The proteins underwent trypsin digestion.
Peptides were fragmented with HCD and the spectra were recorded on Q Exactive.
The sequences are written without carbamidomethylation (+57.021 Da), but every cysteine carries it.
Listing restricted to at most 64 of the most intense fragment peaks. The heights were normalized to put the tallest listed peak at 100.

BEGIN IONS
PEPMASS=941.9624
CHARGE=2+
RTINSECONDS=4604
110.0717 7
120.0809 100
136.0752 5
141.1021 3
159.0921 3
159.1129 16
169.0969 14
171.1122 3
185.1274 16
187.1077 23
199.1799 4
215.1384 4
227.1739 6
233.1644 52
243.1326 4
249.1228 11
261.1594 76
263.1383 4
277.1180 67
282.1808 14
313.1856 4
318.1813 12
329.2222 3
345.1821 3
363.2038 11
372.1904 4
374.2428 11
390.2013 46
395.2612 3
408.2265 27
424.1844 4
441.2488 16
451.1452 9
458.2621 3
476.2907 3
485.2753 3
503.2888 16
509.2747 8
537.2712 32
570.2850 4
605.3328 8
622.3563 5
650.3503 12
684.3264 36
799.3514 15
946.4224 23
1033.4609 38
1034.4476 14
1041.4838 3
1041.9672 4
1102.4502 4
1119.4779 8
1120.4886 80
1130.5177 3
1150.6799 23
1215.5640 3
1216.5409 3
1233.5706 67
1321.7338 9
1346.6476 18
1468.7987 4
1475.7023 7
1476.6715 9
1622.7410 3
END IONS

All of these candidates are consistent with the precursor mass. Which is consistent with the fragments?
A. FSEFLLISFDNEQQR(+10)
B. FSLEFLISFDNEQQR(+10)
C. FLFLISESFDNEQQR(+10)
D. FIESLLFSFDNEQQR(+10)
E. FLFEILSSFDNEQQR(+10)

Candidate E. b and y ions matched in the spectrum: 8 for A, 8 for B, 12 for C, 11 for D and 17 for E.

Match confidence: high
Fragment assignments:
immonium F: 120.0809
y1: 185.1274
int IL-CO: 199.1799
int EI-CO: 215.1384
int IL: 227.1739
a2: 233.1644
int EI: 243.1326
int FE-CO: 249.1228
b2: 261.1594
int FE: 277.1180
y2: 313.1856
int LFE-H2O: 372.1904
int LFE: 390.2013
b3: 408.2265
y3: 441.2488
int LFEI: 503.2888
a4: 509.2747
b4: 537.2712
y4: 570.2850
a5: 622.3563
b5: 650.3503
y5: 684.3264
y6: 799.3514
y7: 946.4224
y8: 1033.4609
y9: 1120.4886
y10-H2O: 1215.5640
y10-NH3: 1216.5409
y10: 1233.5706
y11: 1346.6476
y12: 1475.7023
y13: 1622.7410